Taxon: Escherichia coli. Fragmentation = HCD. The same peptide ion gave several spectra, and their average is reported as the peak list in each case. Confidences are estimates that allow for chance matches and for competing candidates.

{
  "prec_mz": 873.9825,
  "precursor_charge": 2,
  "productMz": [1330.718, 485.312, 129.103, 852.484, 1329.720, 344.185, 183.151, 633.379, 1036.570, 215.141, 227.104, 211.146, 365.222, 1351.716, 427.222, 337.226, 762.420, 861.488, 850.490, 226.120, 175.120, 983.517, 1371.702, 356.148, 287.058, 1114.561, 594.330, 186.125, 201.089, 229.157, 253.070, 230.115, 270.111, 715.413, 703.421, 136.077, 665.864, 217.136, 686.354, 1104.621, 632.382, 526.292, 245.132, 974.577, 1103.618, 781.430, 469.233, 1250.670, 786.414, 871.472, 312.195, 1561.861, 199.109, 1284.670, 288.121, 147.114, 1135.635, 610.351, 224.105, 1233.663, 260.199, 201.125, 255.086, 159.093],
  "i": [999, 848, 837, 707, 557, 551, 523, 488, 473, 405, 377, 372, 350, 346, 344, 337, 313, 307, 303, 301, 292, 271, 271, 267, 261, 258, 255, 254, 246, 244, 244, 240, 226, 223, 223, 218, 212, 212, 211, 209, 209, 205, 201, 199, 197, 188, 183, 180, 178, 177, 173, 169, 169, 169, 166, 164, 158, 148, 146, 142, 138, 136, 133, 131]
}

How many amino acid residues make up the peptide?
Residue count: 15.

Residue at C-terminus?
K, lysine.

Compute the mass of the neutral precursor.
1745.950 Da, which is the difference m/z − 1.00728 multiplied by 2.

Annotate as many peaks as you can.
129.103 y1-H2O+, 147.114 y1+, 159.093 immonium W, 186.125 b2+, 260.199 y2+, 312.195 internal PLT, 427.222 internal PLTD, 485.312 y4+, 526.292 internal PLTDV, 594.330 b6-H2O+, 632.382 y5+, 703.421 y6+, 781.430 y13++, 850.490 y7+, 1036.570 y8+, 1135.635 y9+, 1250.670 y10+, 1351.716 y11+, 1561.861 y13+

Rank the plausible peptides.
GKPLTDVWFAFPQLK
Confidence: near certain, 99%

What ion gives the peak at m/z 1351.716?
Ion: y11+. m/z: 1351.716. Corresponds to the last 11 residues (TDVWFAFPQLK), charge 1+.

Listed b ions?
b2.

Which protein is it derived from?
Endonuclease 8 (nei, P50465), residues 20 to 34.